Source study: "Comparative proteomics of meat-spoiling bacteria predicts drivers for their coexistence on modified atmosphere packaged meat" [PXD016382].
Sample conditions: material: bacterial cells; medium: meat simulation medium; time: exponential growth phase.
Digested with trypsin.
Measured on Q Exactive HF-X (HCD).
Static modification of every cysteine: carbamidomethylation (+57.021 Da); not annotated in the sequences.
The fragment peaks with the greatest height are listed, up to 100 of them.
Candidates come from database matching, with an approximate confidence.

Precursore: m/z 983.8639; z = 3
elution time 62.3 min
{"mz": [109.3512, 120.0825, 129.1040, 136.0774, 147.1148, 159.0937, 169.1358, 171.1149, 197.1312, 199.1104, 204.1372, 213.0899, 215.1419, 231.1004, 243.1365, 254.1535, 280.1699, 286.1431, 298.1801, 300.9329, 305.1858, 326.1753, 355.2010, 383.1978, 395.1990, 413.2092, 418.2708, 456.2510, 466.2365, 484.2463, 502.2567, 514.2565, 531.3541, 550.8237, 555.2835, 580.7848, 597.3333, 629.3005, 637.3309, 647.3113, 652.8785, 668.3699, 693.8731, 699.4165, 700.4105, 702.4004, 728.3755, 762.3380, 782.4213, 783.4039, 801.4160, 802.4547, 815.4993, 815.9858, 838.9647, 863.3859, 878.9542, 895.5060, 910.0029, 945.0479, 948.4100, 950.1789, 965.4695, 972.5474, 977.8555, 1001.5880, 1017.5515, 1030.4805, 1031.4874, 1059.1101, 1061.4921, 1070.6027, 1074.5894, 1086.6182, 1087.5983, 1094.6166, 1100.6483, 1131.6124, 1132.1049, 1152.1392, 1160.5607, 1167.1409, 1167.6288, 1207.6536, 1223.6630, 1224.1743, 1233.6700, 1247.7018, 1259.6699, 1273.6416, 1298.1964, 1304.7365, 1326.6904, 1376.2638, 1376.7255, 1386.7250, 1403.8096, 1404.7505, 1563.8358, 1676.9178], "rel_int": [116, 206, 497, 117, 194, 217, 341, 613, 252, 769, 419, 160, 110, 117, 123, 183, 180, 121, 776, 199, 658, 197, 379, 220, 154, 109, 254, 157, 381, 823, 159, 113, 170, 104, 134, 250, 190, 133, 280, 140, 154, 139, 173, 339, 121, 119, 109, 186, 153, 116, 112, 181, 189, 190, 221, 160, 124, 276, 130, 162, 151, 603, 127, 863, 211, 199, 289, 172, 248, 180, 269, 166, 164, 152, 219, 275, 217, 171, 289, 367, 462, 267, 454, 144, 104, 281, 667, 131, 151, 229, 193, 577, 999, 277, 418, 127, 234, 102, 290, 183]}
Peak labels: 147.1148 [y1 +K], 204.1372 [y2 +G], 305.1858 [y3 +T], 418.2708 [y4 +L], 531.3541 [y5 +L], 972.5474 [y9], 1100.6483 [y10 +K], 550.8237 [y10(2+)], 1247.7018 [y11 +F], 1304.7365 [y12 +G], 652.8785 [y12(2+)], 1403.8096 [y13 +V], 702.4004 [y13(2+)], 1563.8358 [y14 +C], 782.4213 [y14(2+)], 1676.9178 [y15 +L], 838.9647 [y15(2+)], 895.5060 [y16(2+) +I], 945.0479 [y17(2+) +V], 1001.5880 [y18(2+) +L], 1059.1101 [y19(2+) +D], 1094.6166 [y20(2+) +A], 1152.1392 [y21(2+) +D], 1233.6700 [y22(2+) +Y], 1298.1964 [y23(2+) +E], 1326.6904 [y24(2+) +G], 950.1789 [y26(3+) +PV], 199.1104 [b2 +TP], 298.1801 [b3 +V], 355.2010 [b4 +G], 484.2463 [b5 +E], 647.3113 [b6 +Y], 762.3380 [b7 +D], 948.4100 [b9 +AD], 1061.4921 [b10 +L], 1160.5607 [b11 +V], 1273.6416 [b12 +I], 1386.7250 [b13 +L], 129.1040 [y1-H2O], 280.1699 [b3-H2O], 466.2365 [b5-H2O], 629.3005 [b6-H2O], 171.1149 [a2], 456.2510 [a5], 977.8555 [p-H2O(3+)], 169.1358 [int PV-CO], 197.1312 [int PV], 213.0899 [int TE-H2O], 215.1419 [int LT], 231.1004 [int TE], 243.1365 [int EL], 254.1535 [int PVG], 286.1431 [int VGE], 383.1978 [int PVGE], 555.2835 [int PNTEL], 668.3699 [int PNTELL], 120.0825 [immonium F], 136.0774 [immonium Y]
Best hit: TPVGEYDADLVILCVGFKPNTELLTGK [very high, 98%]
PTMs: only the fixed ones | Chemical formula: C133H213N31O42S | Calculated mass: 2948.5205 Da | Precursor error: +16.7 ppm | Cleavages seen: 23 of 26 | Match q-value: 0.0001 | Source protein: FAD-dependent oxidoreductase (RAK27_07505, A0AAW9JV79) | Position in protein: 228-254 | Organism: Carnobacterium maltaromaticum | Neutral mass: 2948.570 Da | Order not shown by the fragments: P19-E22